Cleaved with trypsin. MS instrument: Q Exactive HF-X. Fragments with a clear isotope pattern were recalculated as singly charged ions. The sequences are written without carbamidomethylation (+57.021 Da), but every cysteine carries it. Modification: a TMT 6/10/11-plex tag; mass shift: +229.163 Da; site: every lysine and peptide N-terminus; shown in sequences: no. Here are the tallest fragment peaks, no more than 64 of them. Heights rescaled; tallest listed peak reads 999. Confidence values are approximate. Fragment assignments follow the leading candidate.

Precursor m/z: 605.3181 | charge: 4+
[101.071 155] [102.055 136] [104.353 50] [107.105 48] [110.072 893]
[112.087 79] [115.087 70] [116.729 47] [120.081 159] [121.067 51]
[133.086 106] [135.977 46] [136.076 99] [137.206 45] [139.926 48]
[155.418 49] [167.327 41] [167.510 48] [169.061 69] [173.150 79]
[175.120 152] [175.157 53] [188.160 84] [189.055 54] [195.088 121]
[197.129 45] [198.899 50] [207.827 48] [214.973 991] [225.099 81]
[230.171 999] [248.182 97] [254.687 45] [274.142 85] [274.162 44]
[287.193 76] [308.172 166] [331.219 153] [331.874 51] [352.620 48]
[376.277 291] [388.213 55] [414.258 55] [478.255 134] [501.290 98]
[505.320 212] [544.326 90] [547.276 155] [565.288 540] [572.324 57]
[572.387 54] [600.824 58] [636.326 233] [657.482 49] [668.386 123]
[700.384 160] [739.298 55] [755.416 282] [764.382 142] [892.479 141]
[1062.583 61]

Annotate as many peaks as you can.
376.277 [y1] | 505.320 [y2] | 668.386 [y3] | 755.416 [y4] | 892.479 [y5] | 1062.583 [y7] | 331.219 [b1] | 478.255 [b2] | 565.288 [b3] | 636.326 [b4] | 764.382 [b5] | 414.258 [b2-CH4SO] | 501.290 [b3-CH4SO] | 547.276 [b3-H2O] | 572.324 [b4-CH4SO] | 700.384 [b5-CH4SO] | 308.172 [internal HGL] | 101.071 [imm. Q] | 102.055 [imm. E] | 110.072 [imm. H] | 136.076 [imm. Y] | 230.171 [cleaved tag]

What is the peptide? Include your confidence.
TM(ox)SAQIEGGVHGLHSYEK
Match probability: 99%
Runners-up: none

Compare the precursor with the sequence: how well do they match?
By calculation the m/z is 605.3176, which means an error of +0.7 ppm.